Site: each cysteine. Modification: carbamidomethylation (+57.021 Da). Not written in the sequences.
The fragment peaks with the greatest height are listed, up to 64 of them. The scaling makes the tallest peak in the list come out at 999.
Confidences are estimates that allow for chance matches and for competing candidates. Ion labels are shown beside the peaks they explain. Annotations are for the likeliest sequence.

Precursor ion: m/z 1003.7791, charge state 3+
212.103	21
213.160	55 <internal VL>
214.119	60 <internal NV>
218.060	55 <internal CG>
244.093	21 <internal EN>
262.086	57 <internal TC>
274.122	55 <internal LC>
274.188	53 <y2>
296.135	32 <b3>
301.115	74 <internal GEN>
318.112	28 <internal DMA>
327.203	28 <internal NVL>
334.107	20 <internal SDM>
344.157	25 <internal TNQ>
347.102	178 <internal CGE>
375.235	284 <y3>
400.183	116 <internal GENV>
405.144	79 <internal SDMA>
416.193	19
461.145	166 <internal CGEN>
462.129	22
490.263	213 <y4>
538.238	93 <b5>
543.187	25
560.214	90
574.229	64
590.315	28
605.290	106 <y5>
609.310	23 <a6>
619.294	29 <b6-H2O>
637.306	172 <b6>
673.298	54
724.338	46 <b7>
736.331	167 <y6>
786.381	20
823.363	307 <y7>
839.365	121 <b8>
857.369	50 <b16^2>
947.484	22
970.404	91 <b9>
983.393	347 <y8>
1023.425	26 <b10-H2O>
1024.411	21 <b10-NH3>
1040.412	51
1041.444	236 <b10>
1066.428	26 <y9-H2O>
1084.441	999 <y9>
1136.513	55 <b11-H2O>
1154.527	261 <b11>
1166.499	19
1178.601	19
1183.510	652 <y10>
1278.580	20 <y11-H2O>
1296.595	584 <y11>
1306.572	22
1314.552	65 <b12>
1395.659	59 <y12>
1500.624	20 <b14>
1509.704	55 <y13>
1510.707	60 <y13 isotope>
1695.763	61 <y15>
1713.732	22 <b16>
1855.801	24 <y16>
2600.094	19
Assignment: GHTNQVSDMALCGENVLVTCSMDDTVR
Certainty: high
Mods: only the fixed ones
Precursor error: +1.9 ppm
Bonds covered: 21 of 26
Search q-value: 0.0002
Precursor neutral mass: 3008.315 Da

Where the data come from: Enzyme used for proteolysis: trypsin. Spectra from Q Exactive.